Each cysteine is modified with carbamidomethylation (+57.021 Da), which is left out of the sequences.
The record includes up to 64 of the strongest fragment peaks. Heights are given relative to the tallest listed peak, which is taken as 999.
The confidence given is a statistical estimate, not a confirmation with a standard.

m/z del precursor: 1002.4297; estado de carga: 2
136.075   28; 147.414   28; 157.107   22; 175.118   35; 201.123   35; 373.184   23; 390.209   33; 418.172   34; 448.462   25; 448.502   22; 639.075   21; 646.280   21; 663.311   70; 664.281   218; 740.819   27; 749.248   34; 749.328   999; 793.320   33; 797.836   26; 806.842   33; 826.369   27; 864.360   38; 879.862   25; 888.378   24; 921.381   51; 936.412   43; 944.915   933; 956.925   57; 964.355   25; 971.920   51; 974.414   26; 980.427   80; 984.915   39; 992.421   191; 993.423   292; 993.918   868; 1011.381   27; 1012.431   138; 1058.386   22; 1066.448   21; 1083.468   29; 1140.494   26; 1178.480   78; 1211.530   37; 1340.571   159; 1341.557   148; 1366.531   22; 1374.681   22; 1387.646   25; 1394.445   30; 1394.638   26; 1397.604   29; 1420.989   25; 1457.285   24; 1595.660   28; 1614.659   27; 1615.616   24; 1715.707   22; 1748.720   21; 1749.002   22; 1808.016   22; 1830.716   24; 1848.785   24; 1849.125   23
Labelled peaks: 175.118 = y1 +R | 390.209 = y4 +TGG | 664.281 = y7 +GGC | 793.320 = y8 +E | 864.360 = y9 +A | 921.381 = y10 +G | 992.421 = y11 +A | 1178.480 = y13 +GE | 1341.557 = y14 +Y | 749.328 = y15++ +R | 806.842 = y16++ +D | 888.378 = y17++ +Y | 944.915 = y18++ +I | 663.311 = b5 | 826.369 = b6 +Y | 1012.431 = b8 +GE | 1083.468 = b9 +A | 1140.494 = b10 +G | 1211.530 = b11 +A | 1340.571 = b12 +E | 1397.604 = b13 +G | 1614.659 = b15 +GC | 1715.707 = b16 +T | 157.107 = y1-H2O | 373.184 = y4-NH3 | 974.414 = y11-H2O | 740.819 = y15-NH3++ | 1595.660 = y16-NH3 | 797.836 = y16-H2O++ | 879.862 = y17-NH3++ | 936.412 = y18-NH3++ | 646.280 = b5-NH3 | 1066.448 = b9-NH3 | 201.123 = a2 | 993.423 = prec-H2O++ | 993.918 = prec-NH3++ | 136.075 = immonium Y
Matches:
#1 DIYDRYGEAGAEGGCTGGR (prob. 0.99)
Elemental formula: C81H122N26O32S; Explained intensity: 86%; Backbone bonds with an ion: 15 of 18; Order not fixed by the main ion series: G7-E8, G14-C15

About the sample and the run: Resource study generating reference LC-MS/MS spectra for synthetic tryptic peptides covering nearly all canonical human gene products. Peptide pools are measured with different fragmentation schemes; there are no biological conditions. Conditions of this sample: run type: standard. Fragmentation technique: HCD. Source: synthetic peptides.